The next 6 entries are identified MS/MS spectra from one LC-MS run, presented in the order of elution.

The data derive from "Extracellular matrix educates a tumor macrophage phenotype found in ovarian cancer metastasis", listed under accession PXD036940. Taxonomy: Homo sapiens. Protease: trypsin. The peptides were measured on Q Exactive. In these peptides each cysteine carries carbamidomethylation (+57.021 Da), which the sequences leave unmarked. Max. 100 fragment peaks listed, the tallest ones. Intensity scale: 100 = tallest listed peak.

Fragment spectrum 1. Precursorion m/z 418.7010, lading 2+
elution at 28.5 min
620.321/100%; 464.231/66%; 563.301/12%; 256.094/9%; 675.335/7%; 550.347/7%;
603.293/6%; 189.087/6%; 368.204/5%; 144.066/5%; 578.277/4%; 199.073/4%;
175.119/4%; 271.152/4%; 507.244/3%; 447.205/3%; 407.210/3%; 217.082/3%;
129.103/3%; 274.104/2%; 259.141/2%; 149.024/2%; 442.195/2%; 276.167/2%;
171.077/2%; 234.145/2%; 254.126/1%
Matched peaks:
* 175.119 = y1
* 189.087 = a2
* 199.073 = b2-H2O
* 217.082 = b2
* 256.094 = b3-H2O
* 259.141 = y2-NH3
* 274.104 = b3
* 276.167 = y2
* 407.210 = y3
* 447.205 = y4-NH3
* 464.231 = y4
* 563.301 = y5
* 603.293 = y6-NH3
* 620.321 = y6
First choice: DTGVGMTR - 99%
Precursor mass error: +2.0 ppm

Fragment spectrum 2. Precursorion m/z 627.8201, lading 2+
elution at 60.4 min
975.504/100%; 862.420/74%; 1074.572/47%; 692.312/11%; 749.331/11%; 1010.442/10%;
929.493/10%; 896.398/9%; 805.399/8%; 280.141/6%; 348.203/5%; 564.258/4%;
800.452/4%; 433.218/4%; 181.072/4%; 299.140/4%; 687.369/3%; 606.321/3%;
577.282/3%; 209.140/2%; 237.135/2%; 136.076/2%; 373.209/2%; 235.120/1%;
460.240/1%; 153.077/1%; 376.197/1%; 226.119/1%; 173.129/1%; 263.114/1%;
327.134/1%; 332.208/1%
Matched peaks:
* 153.077 = a1
* 181.072 = b1
* 280.141 = b2
* 376.197 = y3
* 433.218 = y4
* 564.258 = y5
* 692.312 = y6
* 805.399 = y7
* 862.420 = y8
* 975.504 = y9
* 1074.572 = y10
First choice: (carb)-HVIGLQMGSNR - 90%
Precursor mass error: -3.4 ppm

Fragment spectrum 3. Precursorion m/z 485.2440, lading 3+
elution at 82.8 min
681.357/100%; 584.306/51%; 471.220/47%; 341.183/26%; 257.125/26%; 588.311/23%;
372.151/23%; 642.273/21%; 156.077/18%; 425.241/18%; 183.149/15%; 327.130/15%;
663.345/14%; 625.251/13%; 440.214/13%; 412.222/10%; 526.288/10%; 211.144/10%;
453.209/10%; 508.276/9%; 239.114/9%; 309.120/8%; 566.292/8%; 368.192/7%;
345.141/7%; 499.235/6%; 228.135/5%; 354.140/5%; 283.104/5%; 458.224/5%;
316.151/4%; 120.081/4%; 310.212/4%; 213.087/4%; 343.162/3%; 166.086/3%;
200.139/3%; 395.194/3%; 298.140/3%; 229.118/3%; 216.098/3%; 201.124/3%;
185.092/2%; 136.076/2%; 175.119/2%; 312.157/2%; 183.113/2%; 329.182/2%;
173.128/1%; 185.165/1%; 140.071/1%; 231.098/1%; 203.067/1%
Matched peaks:
* 156.077 = y1
* 173.128 = internal-SL-CO
* 183.113 = internal-SL-H2O
* 183.149 = internal-LP-CO
* 200.139 = internal-NL-CO
* 201.124 = internal-SL
* 203.067 = internal-DS
* 211.144 = internal-LP
* 213.087 = b2-H2O
* 216.098 = internal-TN
* 228.135 = internal-NL
* 229.118 = internal-LD
* 231.098 = b2
* 239.114 = y2-H2O
* 257.125 = y2
* 298.140 = internal-LDS-H2O
* 310.212 = internal-PLV
* 316.151 = internal-LDS
* 327.130 = b3-H2O
* 329.182 = internal-TNL
* 341.183 = y6++
* 343.162 = internal-NLD
* 345.141 = b3
* 354.140 = y3-H2O
* 372.151 = y3
* 425.241 = internal-PLVD
* 440.214 = b4-H2O
* 453.209 = y4-H2O
* 458.224 = b4
* 471.220 = y4
* 526.288 = internal-PLVDT
* 566.292 = y5-H2O
* 584.306 = y5
* 642.273 = b6-H2O
* 663.345 = y6-H2O
* 681.357 = y6
First choice: ETNLDSLPLVDTH - 99%
Precursor mass error: +0.4 ppm

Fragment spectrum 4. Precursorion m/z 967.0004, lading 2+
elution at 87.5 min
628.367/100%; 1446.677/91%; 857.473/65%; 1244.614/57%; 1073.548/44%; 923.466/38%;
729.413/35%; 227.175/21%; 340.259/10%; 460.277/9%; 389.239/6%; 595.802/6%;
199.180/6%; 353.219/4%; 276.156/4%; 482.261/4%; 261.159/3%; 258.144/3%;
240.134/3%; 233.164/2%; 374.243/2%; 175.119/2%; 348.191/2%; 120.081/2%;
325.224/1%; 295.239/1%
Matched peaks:
* 120.081 = F immonium
* 199.180 = a2
* 227.175 = b2
* 233.164 = internal-LF-CO
* 240.134 = internal-PAA
* 258.144 = y2-H2O
* 261.159 = internal-LF
* 276.156 = y2
* 340.259 = b3
* 348.191 = internal-LFS
* 353.219 = internal-PAAI
* 374.243 = internal-LLF
* 389.239 = y3
* 460.277 = y4
* 482.261 = internal-PAAIE
* 628.367 = y6
* 729.413 = y7
* 857.473 = y9
* 1073.548 = y11
* 1244.614 = y13
* 1446.677 = y15
First choice: LLLFSDGNSQ(deam)GATPAAIEK - 85% or LLLFSDGN(deam)SQGATPAAIEK - 15%
Same sequence; the site is what is uncertain.
Precursor mass error: +1.2 ppm

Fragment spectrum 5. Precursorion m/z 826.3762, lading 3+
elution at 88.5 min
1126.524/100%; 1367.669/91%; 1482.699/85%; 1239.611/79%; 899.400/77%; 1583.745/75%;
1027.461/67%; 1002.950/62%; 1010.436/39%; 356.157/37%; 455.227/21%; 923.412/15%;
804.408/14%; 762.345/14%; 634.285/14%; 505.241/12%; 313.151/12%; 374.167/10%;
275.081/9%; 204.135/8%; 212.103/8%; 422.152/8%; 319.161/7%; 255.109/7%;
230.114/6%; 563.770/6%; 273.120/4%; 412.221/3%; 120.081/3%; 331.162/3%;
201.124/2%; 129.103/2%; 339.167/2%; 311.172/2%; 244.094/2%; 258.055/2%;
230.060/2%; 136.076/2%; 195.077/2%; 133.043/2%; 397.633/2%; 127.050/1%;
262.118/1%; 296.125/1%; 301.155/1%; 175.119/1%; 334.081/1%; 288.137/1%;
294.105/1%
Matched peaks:
* 120.081 = F immonium
* 129.103 = y1-H2O
* 133.043 = C(cam) immonium
* 201.124 = internal-TV
* 204.135 = y2
* 212.103 = internal-QT-H2O
* 230.114 = internal-QT
* 244.094 = internal-DGA
* 255.109 = b2-H2O
* 262.118 = internal-NF
* 273.120 = b2
* 275.081 = internal-CN
* 319.161 = y3
* 356.157 = b3-H2O
* 374.167 = b3
* 422.152 = internal-CNF
* 455.227 = b4-H2O
* 505.241 = y4
* 563.770 = y9++
* 634.285 = y5
* 762.345 = y6
* 899.400 = y7
* 1002.950 = y17++
* 1010.436 = y8-NH3
* 1027.461 = y8
* 1126.524 = y9
* 1239.611 = y10
* 1367.669 = y12
* 1482.699 = y13
* 1583.745 = y14
First choice: (carb)-TQTVCNFTDGALVQHQEWDGK - 85%
Precursor mass error: -0.4 ppm

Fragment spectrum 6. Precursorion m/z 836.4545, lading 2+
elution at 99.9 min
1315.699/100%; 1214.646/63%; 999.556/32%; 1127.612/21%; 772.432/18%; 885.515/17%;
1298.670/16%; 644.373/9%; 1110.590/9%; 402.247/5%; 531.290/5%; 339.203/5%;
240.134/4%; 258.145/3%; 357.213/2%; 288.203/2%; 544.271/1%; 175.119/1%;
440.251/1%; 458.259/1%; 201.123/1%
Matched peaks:
* 175.119 = y1
* 201.123 = internal-TV
* 240.134 = b2-H2O
* 258.145 = b2
* 288.203 = y2
* 339.203 = b3-H2O
* 357.213 = b3
* 402.247 = y3
* 440.251 = b4-H2O
* 458.259 = b4
* 531.290 = y4
* 644.373 = y5
* 772.432 = y6
* 885.515 = y7
* 999.556 = y8
* 1110.590 = y9-NH3
* 1127.612 = y9
* 1214.646 = y10
* 1298.670 = y11-NH3
* 1315.699 = y11
First choice: (carb)-LTVTSQNLQLENLR - 85%
Precursor mass error: -0.4 ppm